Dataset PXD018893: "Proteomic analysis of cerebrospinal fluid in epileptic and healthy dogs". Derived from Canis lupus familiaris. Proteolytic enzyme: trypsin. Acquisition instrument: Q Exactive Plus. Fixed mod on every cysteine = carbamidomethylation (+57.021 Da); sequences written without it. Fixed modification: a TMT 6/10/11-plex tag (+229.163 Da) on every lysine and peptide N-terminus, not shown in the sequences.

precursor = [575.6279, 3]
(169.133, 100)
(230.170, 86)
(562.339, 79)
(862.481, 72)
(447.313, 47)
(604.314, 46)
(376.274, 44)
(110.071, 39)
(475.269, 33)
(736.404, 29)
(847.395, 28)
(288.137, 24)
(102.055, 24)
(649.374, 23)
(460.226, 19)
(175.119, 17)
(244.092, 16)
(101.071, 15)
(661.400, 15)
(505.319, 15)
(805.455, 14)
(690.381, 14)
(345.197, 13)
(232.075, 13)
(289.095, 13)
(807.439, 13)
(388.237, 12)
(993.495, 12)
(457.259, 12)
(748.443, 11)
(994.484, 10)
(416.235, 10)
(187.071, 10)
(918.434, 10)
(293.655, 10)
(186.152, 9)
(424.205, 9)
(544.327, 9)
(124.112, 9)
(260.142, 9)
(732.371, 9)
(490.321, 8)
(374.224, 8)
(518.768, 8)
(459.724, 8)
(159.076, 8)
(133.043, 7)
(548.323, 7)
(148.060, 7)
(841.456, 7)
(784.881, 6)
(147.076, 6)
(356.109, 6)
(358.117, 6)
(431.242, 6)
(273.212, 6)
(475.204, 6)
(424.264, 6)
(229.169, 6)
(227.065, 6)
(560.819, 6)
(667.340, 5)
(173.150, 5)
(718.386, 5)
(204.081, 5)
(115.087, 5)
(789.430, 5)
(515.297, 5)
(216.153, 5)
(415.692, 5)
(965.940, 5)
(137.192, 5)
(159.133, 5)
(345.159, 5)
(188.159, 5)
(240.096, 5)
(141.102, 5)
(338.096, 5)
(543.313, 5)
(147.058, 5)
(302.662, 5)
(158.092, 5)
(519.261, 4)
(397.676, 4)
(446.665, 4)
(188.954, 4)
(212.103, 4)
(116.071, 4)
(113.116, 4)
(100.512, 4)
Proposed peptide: GSTEQDAASSGKE
Chance of being right: 0.99
Theoretical neutral mass: 1723.8630 Da | Precursor mass error: -0.7 ppm | Cleavages seen: 11 of 12 | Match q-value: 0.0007 | Observed mass: 1723.862 Da | Residues the ladder does not order: G1-S2
Fragment annotation:
* 101.07 = Imm-Q
* 102.06 = Imm-E
* 148.06 = y1
* 230.17 = whole tag
* 374.22 = b2
* 457.26 = b3-H2O
* 475.27 = b3
* 505.32 = y2
* 544.33 = y3-H2O
* 562.34 = y3
* 604.31 = b4
* 649.37 = y4
* 718.39 = y5-H2O
* 732.37 = b5
* 736.40 = y5
* 789.43 = y6-H2O
* 807.44 = y6
* 847.40 = b6
* 918.43 = b7
* 993.50 = y8